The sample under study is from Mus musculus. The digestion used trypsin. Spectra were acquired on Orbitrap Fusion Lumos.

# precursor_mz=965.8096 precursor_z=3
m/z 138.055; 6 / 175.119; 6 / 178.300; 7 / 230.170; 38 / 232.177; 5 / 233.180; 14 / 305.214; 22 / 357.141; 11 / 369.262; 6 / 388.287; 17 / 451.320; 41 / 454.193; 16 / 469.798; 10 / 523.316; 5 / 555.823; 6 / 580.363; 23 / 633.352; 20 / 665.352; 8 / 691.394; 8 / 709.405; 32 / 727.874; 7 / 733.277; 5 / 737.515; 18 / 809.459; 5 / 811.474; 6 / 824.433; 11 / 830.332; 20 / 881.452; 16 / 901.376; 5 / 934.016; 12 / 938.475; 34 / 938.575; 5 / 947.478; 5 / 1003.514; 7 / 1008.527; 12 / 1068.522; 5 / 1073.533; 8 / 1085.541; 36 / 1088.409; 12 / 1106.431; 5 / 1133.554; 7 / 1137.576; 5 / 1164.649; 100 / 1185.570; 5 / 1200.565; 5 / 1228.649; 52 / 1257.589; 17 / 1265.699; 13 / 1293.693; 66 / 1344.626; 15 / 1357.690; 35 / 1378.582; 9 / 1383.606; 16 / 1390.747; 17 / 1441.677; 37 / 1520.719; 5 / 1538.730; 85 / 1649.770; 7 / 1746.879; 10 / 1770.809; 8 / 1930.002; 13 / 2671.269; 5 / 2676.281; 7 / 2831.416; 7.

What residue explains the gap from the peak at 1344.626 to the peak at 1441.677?
A gap of 97.051 fits proline (P), residue mass 97.053.

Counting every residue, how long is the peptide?
Residue count: 18.

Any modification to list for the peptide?
Yes. Modification(s): a TMTpro tag on the N-terminus, a TMTpro tag on K1, oxidation on M4 and a TMTpro tag on K18.

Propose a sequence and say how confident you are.
1. [TMTpro]-K[TMTpro]NDM[Oxidation]DEPPSGDFGGDEEK[TMTpro] (confidence 99%)

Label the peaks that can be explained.
| m/z | ion |
|---|---|
| 305.214 | tag ion |
| 357.141 | int(PSGD) |
| 369.262 | b1++ |
| 451.320 | y1 |
| 454.193 | int(PPSGD) |
| 580.363 | y2 |
| 691.394 | y3-H2O |
| 709.405 | y3 |
| 727.874 | b7++ |
| 737.515 | b1 |
| 824.433 | y4 |
| 881.452 | y5 |
| 938.475 | y6 |
| 1068.522 | y7-NH3 |
| 1085.541 | y7 |
| 1164.649 | b5-CH4SO |
| 1200.565 | y8 |
| 1228.649 | b5 |
| 1257.589 | y9 |
| 1293.693 | b6-CH4SO |
| 1344.626 | y10 |
| 1357.690 | b6 |
| 1390.747 | b7-CH4SO |
| 1441.677 | y11 |
| 1520.719 | y12-H2O |
| 1538.730 | y12 |
| 1649.770 | y13-H2O |
| 1746.879 | b11-CH4SO |

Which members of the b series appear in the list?
b1, b5, b6 and b7.